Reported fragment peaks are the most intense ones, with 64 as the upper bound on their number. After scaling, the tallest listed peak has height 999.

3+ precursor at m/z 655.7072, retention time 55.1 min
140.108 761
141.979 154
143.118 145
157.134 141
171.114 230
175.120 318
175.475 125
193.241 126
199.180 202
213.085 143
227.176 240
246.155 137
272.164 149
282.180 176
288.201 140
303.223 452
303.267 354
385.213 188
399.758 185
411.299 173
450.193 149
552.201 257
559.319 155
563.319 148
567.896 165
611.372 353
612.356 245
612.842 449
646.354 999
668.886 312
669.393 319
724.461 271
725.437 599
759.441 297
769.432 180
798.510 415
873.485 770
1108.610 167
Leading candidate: IIK(+56.03)EALPDGVNISK(+56.03)EAR 0.90
Modified residues: propionylation on K3 and propionylation on K14; Elemental formula: C87H149N23O28; Calculated monoisotopic mass: 1964.0942 Da; Explained intensity: 38%; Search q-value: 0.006; Protein match: DNA polymerase epsilon subunit 3 (POLE3, Q9NRF9); Organism: Homo sapiens; Order not shown by the fragments: E4-A5, P7-V10, K14-E15
Interpreted peaks:
140.108 761 unassigned
141.979 154 unassigned
143.118 145 unassigned
157.134 141 unassigned
171.114 230 unassigned
175.120 318 y1
175.475 125 unassigned
193.241 126 unassigned
199.180 202 a2
213.085 143 unassigned
227.176 240 b2
246.155 137 y2
272.164 149 unassigned
282.180 176 ALP internal
288.201 140 unassigned
303.223 452 unassigned
303.267 354 unassigned
385.213 188 unassigned
399.758 185 unassigned
411.299 173 b3
450.193 149 unassigned
552.201 257 unassigned
559.319 155 y4
563.319 148 unassigned
567.896 165 unassigned
611.372 353 b5
612.356 245 unassigned
612.842 449 unassigned
646.354 999 y5
668.886 312 unassigned
669.393 319 unassigned
724.461 271 b6
725.437 599 unassigned
759.441 297 y6
769.432 180 unassigned
798.510 415 unassigned
873.485 770 y7
1108.610 167 unassigned

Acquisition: In terms of species, the sample is from Homo sapiens. Conditions of this sample: run type: blank. Digested with trypsin. Spectra from Q Exactive HF, fragmentation method HCD.